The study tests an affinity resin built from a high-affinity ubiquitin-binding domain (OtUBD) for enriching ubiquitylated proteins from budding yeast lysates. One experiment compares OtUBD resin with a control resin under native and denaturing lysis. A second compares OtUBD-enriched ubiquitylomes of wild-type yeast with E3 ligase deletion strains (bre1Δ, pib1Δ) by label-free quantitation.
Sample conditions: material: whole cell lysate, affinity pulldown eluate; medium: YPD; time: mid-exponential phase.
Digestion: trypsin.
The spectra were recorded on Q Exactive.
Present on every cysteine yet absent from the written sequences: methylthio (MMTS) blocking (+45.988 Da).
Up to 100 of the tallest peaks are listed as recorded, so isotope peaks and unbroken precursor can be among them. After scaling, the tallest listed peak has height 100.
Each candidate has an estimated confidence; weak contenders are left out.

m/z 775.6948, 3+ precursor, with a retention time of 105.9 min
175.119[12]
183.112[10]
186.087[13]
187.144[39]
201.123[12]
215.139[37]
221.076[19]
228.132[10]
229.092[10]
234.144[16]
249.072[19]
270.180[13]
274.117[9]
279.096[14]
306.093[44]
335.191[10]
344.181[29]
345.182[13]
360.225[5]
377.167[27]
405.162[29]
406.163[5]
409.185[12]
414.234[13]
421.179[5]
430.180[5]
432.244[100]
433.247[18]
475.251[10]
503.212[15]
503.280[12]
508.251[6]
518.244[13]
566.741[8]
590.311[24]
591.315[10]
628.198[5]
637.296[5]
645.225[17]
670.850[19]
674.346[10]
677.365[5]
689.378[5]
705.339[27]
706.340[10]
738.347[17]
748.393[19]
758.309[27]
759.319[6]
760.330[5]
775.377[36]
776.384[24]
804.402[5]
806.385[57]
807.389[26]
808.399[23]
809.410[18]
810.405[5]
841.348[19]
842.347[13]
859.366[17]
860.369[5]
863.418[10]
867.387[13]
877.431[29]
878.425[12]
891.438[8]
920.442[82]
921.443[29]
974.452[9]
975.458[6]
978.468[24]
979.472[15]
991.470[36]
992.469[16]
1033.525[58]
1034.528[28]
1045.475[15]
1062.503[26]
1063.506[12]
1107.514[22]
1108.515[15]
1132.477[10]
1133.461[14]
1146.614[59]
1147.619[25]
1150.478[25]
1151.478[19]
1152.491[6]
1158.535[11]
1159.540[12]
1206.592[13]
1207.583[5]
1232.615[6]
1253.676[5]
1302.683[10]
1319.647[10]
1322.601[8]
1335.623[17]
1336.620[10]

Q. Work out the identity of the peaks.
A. 234.144 (y2 +SK), 335.191 (y3 +T), 432.244 (y4 +P), 503.280 (y5 +A), 590.311 (y6 +S), 705.339 (y7 +D), 806.385 (y8 +T), 877.431 (y9 +A), 991.470 (y10 +N), 1062.503 (y11 +A), 1232.615 (y13 +GL), 1319.647 (y14 +S), 645.225 (b6), 758.309 (b7 +I), 859.366 (b8 +T), 1150.478 (b11 +FSG), 414.234 (y4-H2O), 974.452 (y10-NH3), 1045.475 (y11-NH3), 628.198 (b6-NH3), 841.348 (b8-H2O), 1132.477 (b11-H2O), 1133.461 (b11-NH3), 433.247 (y4 iso1), 591.315 (y6 iso1), 706.340 (y7 iso1), 759.319 (b7 iso1), 807.389 (y8 iso1), 808.399 (y8 iso2), 842.347 (b8-H2O iso1), 860.369 (b8 iso1), 975.458 (y10-NH3 iso1), 992.469 (y10 iso1), 1063.506 (y11 iso1), 1151.478 (b11 iso1), 1152.491 (b11 iso2)

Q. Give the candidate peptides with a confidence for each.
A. DPM(ox)GNNITFSGLANATDSAPTSK
Estimated confidence: 99%
Lower-ranked matches: none

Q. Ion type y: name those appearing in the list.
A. y2, y3, y4, y5, y6, y7, y8, y9, y10, y11, y13 and y14.

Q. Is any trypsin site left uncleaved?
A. No missed sites.

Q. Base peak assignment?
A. At m/z 432.244: y4, corresponding to the last 4 residues (PTSK), charge 1+.